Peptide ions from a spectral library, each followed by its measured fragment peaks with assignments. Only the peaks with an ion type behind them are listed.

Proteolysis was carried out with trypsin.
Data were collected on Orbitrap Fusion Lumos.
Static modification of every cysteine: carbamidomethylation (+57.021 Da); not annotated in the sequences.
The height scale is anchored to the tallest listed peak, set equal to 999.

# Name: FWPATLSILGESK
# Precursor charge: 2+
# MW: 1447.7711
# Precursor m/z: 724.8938
#m/z,I(rel),Annotation
120.081,260,imm(F)
129.102,36,y1-H2O
141.102,119,int PA-CO
147.112,43,y1
159.091,105,imm(W)
169.097,143,int PA
234.145,115,y2
252.134,67,int PAT-H2O
270.144,138,int PAT
306.159,474,a2
334.154,197,b2
383.229,59,int PATL
420.209,133,y4
470.261,65,int PATLS
533.292,206,y5
583.347,71,int PATLSI
646.379,60,y6
733.406,258,y7
846.498,154,y8
947.539,323,y9
1018.571,198,y10
1097.614,205,y11-H2O
1115.627,999,y11
//
Assignment confidence: almost certain

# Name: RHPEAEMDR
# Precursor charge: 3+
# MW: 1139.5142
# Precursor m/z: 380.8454
#m/z,I(rel),Annotation
110.071,576,imm(H)
112.087,215,imm(R-NH3)
157.109,199,y1-H2O
175.119,706,y1
266.172,459,a2
277.140,208,b2-NH3
294.166,999,b2
421.185,329,y3
520.261,449,b4
550.228,323,y4
621.264,879,y5
732.295,355,y6-H2O
750.308,556,y6
//
Assignment confidence: almost certain